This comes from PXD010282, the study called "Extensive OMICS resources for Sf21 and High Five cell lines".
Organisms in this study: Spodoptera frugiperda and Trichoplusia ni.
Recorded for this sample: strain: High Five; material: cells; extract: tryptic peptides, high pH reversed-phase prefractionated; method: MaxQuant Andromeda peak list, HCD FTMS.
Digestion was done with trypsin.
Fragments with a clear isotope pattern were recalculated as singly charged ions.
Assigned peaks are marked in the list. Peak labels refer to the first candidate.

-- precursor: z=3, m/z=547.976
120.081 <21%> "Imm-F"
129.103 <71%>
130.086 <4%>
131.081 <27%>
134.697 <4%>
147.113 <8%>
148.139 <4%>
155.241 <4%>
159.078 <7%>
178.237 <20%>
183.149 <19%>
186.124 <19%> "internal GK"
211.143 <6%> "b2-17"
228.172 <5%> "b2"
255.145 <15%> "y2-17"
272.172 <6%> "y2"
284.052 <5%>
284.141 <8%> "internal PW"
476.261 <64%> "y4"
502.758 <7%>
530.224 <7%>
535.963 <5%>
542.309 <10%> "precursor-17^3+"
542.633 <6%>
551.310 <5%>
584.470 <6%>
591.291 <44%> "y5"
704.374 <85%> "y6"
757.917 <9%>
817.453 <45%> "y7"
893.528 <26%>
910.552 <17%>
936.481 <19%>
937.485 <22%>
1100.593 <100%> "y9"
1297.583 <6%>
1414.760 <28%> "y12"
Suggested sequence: KVEGKPWLLDGFPR (0.99)
Calculated mass: 1640.9039 Da | Backbone bonds with an ion: 7 of 13 | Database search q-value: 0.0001 | From protein: GTP:AMP phosphotransferase, mitochondrial (LOC113492761, A0A7E5VD64) | Taxon: Trichoplusia ni | Neutral mass: 1640.906 Da